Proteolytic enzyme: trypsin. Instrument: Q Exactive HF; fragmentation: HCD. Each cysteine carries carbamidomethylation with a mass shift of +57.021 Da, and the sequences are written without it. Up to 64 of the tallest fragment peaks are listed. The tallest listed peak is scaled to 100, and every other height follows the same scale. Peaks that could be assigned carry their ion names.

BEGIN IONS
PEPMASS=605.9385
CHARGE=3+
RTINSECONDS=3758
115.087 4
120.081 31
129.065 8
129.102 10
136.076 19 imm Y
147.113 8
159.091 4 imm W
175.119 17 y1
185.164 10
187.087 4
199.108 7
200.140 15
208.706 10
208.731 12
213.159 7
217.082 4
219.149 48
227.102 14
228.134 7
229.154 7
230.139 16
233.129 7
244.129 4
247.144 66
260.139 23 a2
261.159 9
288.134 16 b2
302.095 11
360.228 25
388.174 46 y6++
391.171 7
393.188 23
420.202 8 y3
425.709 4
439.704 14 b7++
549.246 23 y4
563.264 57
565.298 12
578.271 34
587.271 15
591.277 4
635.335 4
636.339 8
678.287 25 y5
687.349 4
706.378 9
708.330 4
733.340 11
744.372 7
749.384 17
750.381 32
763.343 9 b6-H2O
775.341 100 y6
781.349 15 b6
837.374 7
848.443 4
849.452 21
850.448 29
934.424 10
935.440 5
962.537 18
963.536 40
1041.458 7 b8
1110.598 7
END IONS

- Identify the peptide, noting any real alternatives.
  TWDKYSPYPEEMNR
Match probability: 0.99